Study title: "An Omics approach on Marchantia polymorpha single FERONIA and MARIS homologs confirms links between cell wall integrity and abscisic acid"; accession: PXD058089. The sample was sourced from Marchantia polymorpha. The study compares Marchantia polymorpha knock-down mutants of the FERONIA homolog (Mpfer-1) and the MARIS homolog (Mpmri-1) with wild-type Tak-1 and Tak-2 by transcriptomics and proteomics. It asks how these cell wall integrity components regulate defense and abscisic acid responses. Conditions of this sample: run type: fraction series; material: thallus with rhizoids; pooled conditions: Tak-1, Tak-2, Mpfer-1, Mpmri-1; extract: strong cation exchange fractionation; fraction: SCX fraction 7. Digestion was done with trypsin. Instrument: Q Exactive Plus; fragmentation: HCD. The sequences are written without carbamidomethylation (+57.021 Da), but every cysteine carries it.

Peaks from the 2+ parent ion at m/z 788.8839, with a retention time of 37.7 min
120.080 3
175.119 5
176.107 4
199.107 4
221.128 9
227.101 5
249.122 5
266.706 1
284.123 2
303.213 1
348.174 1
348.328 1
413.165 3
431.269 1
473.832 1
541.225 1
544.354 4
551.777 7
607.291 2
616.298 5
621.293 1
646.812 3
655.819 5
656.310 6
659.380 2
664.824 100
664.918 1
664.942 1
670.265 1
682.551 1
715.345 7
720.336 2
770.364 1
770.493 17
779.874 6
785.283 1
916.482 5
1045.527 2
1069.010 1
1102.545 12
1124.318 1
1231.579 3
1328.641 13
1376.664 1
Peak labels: 175.119: y1 +R | 303.213: y2 +K | 431.269: y3 +Q | 544.354: y4 +L | 659.380: y5 +D | 916.482: y7 +QE | 1045.527: y8 +E | 1102.545: y9 +G | 551.777: y9(2+) | 1231.579: y10 +E | 616.298: y10(2+) | 1328.641: y11 +P | 664.824: y11(2+) | 715.345: y12(2+) +T | 249.122: b2 +FT | 607.291: y10-H2O(2+) | 655.819: y11-H2O(2+) | 656.310: y11-NH3(2+) | 221.128: a2 | 779.874: p-H2O(2+) | 199.107: internal TP | 227.101: internal PE | 284.123: internal PEG | 413.165: internal PEGE | 541.225: internal PEGEQ | 670.265: internal PEGEQE | 120.080: immonium F
Top candidate: FTPEGEQEDLQKR
Est. probability: 99%
Not ruled out: none in contention
Modifications: none
Elemental formula: C67H105N19O25
Calculated mass: 1575.7529 Da
Error: +0.2 ppm
Matched intensity: 84%
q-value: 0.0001
Protein match: NAD(P)-binding domain-containing protein (AXG93_685s1050, A0A176WFE3)
Taxon: Marchantia polymorpha
Measured neutral mass: 1575.753 Da
Order not fixed by the main ion series: Q7-E8